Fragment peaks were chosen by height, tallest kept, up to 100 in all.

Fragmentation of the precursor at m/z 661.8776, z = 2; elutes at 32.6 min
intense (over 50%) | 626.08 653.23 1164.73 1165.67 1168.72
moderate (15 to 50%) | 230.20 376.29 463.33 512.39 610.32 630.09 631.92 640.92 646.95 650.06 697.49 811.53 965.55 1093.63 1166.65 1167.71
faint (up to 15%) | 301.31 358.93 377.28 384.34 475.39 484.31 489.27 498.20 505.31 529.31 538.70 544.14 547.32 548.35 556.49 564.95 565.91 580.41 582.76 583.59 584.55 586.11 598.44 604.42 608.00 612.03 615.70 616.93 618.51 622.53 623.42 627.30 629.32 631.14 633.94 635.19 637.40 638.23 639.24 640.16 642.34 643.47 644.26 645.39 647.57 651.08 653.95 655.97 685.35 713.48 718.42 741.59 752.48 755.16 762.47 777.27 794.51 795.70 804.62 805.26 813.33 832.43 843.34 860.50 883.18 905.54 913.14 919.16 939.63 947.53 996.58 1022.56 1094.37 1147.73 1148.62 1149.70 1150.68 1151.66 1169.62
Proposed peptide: (+229.16)-PGQNSFSK(+229.16)
Match confidence: 99%
Precursor mass error: +0.8 ppm; Intensity explained: 26%; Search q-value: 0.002; Source protein: WD repeat and HMG-box DNA-binding protein 1 (WDHD1, O75717); Residues: 882-889; Order taken from the database: none
Matched peaks: 376.29 (y1), 377.28 (y1 13C), 384.34 (b2), 463.33 (y2), 484.31 (a3), 512.39 (b3), 598.44 (a4), 610.32 (y3), 653.23 (prec-H2O^2), 697.49 (y4), 713.48 (b5), 794.51 (y5-NH3), 795.70 (y5-NH3 13C), 811.53 (y5), 860.50 (b6), 939.63 (y6), 947.53 (b7), 996.58 (y7)

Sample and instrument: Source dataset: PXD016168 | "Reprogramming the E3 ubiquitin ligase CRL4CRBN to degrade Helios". Sample: Homo sapiens. Sample conditions: run type: fraction series; strain: Jurkat; material: cells; health: T-cell acute lymphoblastic leukemia cell line; time: 4 hours; tmt channels: vehicle (DMSO) x3, ALV1 1 µM, ALV2 1 µM; fraction: 11. The peptides come from proteins digested with trypsin. Spectra from Orbitrap Fusion Lumos, fragmentation method CID. The fragment scans are low resolution (about ±0.5 m/z).